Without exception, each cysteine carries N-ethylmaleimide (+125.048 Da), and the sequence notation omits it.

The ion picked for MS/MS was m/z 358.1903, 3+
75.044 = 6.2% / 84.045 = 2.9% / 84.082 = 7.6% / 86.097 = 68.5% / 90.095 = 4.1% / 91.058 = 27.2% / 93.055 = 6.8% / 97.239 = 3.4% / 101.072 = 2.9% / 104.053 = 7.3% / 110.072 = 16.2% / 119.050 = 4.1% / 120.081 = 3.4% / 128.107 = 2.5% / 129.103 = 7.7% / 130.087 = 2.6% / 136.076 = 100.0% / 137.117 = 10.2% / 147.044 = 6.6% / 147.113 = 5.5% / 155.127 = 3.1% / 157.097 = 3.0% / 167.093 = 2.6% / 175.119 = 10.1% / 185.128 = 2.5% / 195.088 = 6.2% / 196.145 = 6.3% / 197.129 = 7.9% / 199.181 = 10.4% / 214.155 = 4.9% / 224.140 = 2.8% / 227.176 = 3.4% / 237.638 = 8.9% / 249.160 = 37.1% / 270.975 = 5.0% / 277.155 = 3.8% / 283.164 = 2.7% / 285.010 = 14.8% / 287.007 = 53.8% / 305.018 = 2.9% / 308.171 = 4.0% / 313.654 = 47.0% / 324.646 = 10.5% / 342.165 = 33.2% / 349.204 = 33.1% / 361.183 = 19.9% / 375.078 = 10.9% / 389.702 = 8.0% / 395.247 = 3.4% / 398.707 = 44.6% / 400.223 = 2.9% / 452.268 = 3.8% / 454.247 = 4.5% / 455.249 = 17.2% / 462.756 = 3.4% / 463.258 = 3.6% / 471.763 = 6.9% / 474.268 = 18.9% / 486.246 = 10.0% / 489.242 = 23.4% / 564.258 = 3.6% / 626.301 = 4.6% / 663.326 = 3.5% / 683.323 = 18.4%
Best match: YLLGHGQER 0.99
PTMs: none; Chemical formula: C47H73N15O14; Theoretical neutral mass: 1071.5461 Da; Backbone bonds with an ion: 6 of 8; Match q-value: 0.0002; Organism: Drosophila melanogaster; Observed mass: 1071.549 Da; Stretches of unproven order: G6-E8
Ion assignments:
75.044 = 6.2% = n/a / 84.045 = 2.9% = imm. E-H2O / 84.082 = 7.6% = n/a / 86.097 = 68.5% = imm. L/I / 90.095 = 4.1% = n/a / 91.058 = 27.2% = n/a / 93.055 = 6.8% = n/a / 97.239 = 3.4% = n/a / 101.072 = 2.9% = imm. Q / 104.053 = 7.3% = n/a / 110.072 = 16.2% = imm. H / 119.050 = 4.1% = n/a / 120.081 = 3.4% = n/a / 128.107 = 2.5% = n/a / 129.103 = 7.7% = n/a / 130.087 = 2.6% = n/a / 136.076 = 100.0% = imm. Y / 137.117 = 10.2% = n/a / 147.044 = 6.6% = n/a / 147.113 = 5.5% = n/a / 155.127 = 3.1% = n/a / 157.097 = 3.0% = n/a / 167.093 = 2.6% = internal-GH-CO / 175.119 = 10.1% = y1 / 185.128 = 2.5% = n/a / 195.088 = 6.2% = internal-GH / 196.145 = 6.3% = n/a / 197.129 = 7.9% = n/a / 199.181 = 10.4% = internal-LL-CO / 214.155 = 4.9% = n/a / 224.140 = 2.8% = n/a / 227.176 = 3.4% = internal-LL / 237.638 = 8.9% = n/a / 249.160 = 37.1% = a2 / 270.975 = 5.0% = n/a / 277.155 = 3.8% = b2 / 283.164 = 2.7% = n/a / 285.010 = 14.8% = n/a / 287.007 = 53.8% = n/a / 305.018 = 2.9% = n/a / 308.171 = 4.0% = internal-LGH / 313.654 = 47.0% = y5++ / 324.646 = 10.5% = n/a / 342.165 = 33.2% = y6++ / 349.204 = 33.1% = n/a / 361.183 = 19.9% = n/a / 375.078 = 10.9% = n/a / 389.702 = 8.0% = y7-H2O++ / 395.247 = 3.4% = n/a / 398.707 = 44.6% = y7++ / 400.223 = 2.9% = n/a / 452.268 = 3.8% = n/a / 454.247 = 4.5% = n/a / 455.249 = 17.2% = y8++ / 462.756 = 3.4% = n/a / 463.258 = 3.6% = n/a / 471.763 = 6.9% = n/a / 474.268 = 18.9% = n/a / 486.246 = 10.0% = n/a / 489.242 = 23.4% = y4 / 564.258 = 3.6% = n/a / 626.301 = 4.6% = y5 / 663.326 = 3.5% = n/a / 683.323 = 18.4% = y6

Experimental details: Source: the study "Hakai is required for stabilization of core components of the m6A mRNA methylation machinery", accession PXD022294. Sample source (organism): Drosophila melanogaster. Digestion of the proteins employed trypsin. Mass spectrometer Q Exactive Plus, fragmentation HCD.